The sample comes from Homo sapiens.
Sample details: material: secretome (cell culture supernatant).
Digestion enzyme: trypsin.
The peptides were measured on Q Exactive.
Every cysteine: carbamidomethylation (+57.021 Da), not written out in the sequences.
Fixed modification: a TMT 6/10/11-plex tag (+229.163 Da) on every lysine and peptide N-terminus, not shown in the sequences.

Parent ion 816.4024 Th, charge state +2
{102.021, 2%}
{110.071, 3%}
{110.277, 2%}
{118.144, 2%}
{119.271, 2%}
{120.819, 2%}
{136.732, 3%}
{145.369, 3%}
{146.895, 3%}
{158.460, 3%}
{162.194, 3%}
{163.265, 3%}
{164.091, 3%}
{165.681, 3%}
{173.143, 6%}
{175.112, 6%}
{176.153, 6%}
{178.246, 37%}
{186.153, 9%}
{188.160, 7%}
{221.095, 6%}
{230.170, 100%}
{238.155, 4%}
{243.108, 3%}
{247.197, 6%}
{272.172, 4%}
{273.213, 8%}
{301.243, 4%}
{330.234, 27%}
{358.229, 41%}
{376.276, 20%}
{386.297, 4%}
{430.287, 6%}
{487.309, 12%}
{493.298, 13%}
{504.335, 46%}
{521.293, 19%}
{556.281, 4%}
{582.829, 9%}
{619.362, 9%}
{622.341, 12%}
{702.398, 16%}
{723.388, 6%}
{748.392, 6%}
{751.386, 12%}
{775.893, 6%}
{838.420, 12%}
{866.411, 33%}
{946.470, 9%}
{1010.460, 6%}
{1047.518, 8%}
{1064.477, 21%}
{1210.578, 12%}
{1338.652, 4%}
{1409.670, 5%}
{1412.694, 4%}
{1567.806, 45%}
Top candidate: QYTEDM[Oxidation]DQK
P(correct): 99%
Elemental formula: C63[13C]8H112N14[15N]2O25S | Monoisotopic mass: 1630.7914 Da | Error: -0.7 ppm | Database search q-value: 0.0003 | From protein: GATOR2 complex protein MIOS (MIOS, Q9NXC5) | Measured neutral mass: 1630.790 Da | Order not shown by the fragments: none
Marked peaks: 230.170 cleaved tag, 504.335 y2, 358.229 b1, 866.411 b5, 330.234 a1, 1064.477 b7-CH4SO, 376.276 y1, 521.293 b2, 702.398 y4-CH4SO, 493.298 a2, 622.341 b3, 1210.578 y8-CH4SO, 751.386 b4, 838.420 a5, 487.309 y2-NH3, 619.362 y3, 946.470 y6-CH4SO, 1047.518 y7-CH4SO, 723.388 a4, 748.392 y4-H2O, 1010.460 y6